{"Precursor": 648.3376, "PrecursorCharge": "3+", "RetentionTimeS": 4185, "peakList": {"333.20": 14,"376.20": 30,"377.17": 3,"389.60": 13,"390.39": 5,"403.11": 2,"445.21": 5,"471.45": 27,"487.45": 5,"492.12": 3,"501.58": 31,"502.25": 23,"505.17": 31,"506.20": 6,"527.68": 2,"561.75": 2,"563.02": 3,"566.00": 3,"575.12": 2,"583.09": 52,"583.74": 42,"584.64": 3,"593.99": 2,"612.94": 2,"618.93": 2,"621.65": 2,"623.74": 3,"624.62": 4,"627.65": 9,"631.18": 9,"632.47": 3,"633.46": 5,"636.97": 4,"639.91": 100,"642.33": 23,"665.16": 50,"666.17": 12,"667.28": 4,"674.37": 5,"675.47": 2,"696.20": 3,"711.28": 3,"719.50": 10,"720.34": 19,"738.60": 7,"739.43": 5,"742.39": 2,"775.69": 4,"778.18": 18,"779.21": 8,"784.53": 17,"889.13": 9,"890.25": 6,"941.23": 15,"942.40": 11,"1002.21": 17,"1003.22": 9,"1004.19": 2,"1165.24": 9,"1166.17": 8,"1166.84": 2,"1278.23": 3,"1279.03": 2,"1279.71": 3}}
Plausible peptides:
1. [+229.1629]-DFPEGNIYLC[+57.0215]EK[+229.1629] - very high
Elemental formula: C82[13C]8H137N17[15N]2O26S | Theoretical neutral mass: 1941.9912 Da | Error: -0.1 ppm | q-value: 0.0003 | Species: Mus musculus
What each peak is: 639.91 -> b9++, 583.09 -> b8++, 665.16 -> y3, 505.17 -> y2, 501.58 -> b7++, 376.20 -> y1, 471.45 -> y5++, 642.33 -> prec-H2O+++, 720.34 -> b10++, 778.18 -> y4, 784.53 -> b11++, 1002.21 -> b7, 941.23 -> y5, 333.20 -> y3++, 389.60 -> y4++, 666.17 -> y3 isotope, 942.40 -> y5 isotope, 1165.24 -> b8, 1003.22 -> b7 isotope, 889.13 -> b6, 1166.17 -> b8 isotope, 779.21 -> y4 isotope, 506.20 -> y2 isotope, 890.25 -> b6 isotope, 445.21 -> b6++, 377.17 -> y1 isotope, 492.12 -> b2, 527.68 -> y6++

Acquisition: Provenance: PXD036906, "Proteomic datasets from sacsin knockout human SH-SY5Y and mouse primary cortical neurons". The sample originates from Mus musculus. The digest was prepared with trypsin. Fragmented using CID. MS2 resolution: low (0.5 m/z tolerance).